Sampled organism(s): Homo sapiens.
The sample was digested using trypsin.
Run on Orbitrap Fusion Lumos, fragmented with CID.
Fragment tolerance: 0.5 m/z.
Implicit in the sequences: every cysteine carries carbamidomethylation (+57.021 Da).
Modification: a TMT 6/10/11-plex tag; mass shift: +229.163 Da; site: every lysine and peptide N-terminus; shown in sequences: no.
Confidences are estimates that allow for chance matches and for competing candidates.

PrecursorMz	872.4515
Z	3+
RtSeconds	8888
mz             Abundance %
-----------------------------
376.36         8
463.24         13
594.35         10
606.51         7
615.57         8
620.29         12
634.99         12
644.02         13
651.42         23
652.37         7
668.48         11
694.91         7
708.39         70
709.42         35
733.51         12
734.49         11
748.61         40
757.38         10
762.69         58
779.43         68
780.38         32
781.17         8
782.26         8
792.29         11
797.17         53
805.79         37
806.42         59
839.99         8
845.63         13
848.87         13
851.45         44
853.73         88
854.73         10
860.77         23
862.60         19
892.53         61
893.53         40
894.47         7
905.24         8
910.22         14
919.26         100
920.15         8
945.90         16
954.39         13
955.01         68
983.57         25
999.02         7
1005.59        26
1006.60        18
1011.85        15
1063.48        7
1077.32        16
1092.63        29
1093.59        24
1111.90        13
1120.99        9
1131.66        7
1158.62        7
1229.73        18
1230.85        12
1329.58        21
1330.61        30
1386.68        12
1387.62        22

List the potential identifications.
AFTALCYSADGHSILAGGMSK (0.99)

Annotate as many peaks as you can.
- 376.36: y1
- 463.24: y2
- 594.35: y3
- 606.51: y10-H2O²⁺
- 615.57: y10²⁺
- 620.29: b4
- 634.99: y11-H2O²⁺
- 644.02: y11²⁺
- 651.42: y4
- 652.37: y4 isotope
- 708.39: y5
- 709.42: y5 isotope
- 733.51: b5
- 762.69: b12²⁺
- 779.43: y6
- 805.79: b13²⁺
- 862.60: b14²⁺
- 892.53: y7
- 919.26: b15²⁺
- 954.39: b16²⁺
- 1005.59: y8
- 1006.60: y8 isotope
- 1011.85: b18²⁺
- 1077.32: b19²⁺
- 1092.63: y9
- 1093.59: y9 isotope
- 1120.99: b20²⁺
- 1229.73: y10
- 1230.85: y10 isotope
- 1329.58: b10
- 1386.68: b11